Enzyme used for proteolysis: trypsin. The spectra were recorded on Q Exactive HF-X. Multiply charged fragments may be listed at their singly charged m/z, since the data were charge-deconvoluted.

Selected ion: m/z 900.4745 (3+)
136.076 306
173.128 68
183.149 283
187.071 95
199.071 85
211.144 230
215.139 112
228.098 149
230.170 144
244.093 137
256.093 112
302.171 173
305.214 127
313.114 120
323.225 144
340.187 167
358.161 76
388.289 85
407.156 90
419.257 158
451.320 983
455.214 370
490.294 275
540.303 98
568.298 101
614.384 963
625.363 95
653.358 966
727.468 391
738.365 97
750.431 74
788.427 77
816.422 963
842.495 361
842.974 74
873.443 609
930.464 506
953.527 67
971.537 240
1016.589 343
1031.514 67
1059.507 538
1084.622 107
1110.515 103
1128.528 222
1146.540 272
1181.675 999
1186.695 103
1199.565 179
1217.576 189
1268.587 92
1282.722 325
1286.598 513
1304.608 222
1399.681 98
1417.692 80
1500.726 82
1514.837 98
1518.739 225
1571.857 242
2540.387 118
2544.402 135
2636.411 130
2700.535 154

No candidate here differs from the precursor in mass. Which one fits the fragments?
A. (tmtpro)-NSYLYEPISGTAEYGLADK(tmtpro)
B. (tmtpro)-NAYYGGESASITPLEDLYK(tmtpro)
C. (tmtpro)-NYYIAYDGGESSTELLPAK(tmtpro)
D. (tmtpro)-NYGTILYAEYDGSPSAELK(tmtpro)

Which one? B, (tmtpro)-NAYYGGESASITPLEDLYK(tmtpro). Per candidate, the matched b and y ions number 2 for A, 20 for B, 3 for C and 2 for D.

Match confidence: 99%
Annotation: y7 at 1181.68, y1 at 451.32, b3 at 653.36, y2 at 614.38, b4 at 816.42, b5 at 873.44, b7 at 1059.51, b10-H2O at 1286.60, b6 at 930.46, y3 at 727.47, internal-PLED at 455.21, y4 at 842.50, y8 at 1282.72, Imm-Y at 136.08, internal-PL-CO at 183.15, b2 at 490.29, b8 at 1146.54, y5 at 971.54, internal-PL at 211.14, b12 at 1518.74, b8-H2O at 1128.53, b10 at 1304.61, b9 at 1217.58, b9-H2O at 1199.57, internal-SIT at 302.17, internal-PLE at 340.19, b1 at 419.26, internal-GGE at 244.09, cleaved tag at 305.21, internal-IT at 215.14, y6 at 1084.62, internal-PLEDL at 568.30, b11-H2O at 1399.68, a3 at 625.36, internal-GE at 187.07, internal-YGGE at 407.16, b12-H2O at 1500.73, b11 at 1417.69, a4 at 788.43, internal-LED at 358.16, y5-H2O at 953.53, a7 at 1031.51